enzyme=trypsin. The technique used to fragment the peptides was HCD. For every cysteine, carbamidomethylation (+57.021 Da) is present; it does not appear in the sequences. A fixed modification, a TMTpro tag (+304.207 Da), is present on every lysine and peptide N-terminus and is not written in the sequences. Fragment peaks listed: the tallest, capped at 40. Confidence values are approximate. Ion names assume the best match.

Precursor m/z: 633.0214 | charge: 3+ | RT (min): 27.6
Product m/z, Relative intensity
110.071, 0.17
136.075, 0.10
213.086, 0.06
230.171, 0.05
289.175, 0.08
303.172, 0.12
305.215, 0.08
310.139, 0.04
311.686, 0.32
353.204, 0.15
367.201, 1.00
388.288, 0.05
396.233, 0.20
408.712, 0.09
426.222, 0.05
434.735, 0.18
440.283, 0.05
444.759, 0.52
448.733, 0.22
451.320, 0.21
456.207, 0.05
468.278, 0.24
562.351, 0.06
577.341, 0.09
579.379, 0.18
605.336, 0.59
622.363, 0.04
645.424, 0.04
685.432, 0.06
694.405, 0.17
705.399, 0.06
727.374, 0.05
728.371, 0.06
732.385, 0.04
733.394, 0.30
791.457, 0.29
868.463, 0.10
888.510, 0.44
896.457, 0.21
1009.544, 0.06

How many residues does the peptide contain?
Length: 10 residues.

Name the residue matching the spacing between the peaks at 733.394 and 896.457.
The two peaks differ by 163.063; this matches tyrosine (Y), residue mass 163.063.

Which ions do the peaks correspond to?
m/z 451.320: y1+ +K
m/z 579.379: y2+ +Q
m/z 694.405: y3+ +D
m/z 791.457: y4+ +P
m/z 396.233: y4++
m/z 888.510: y5+ +P
m/z 444.759: y5++
m/z 468.278: b1+ +Y
m/z 605.336: b2+ +H
m/z 303.172: b2++
m/z 733.394: b3+ +Q
m/z 367.201: b3++
m/z 896.457: b4+ +Y
m/z 448.733: b4++
m/z 1009.544: b5+ +I
m/z 562.351: y2-NH3+
m/z 440.283: a1+
m/z 577.341: a2+
m/z 705.399: a3+
m/z 868.463: a4+
m/z 213.086: int PD
m/z 310.139: int PPD
m/z 110.071: imm H
m/z 136.075: imm Y
m/z 305.215: tag ion

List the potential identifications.
- YHQYIPPDQK (99%)

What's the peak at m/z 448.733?
The peak at m/z 448.733 is assigned to b4++, which represents the first 4 residues (YHQY), charge 2+.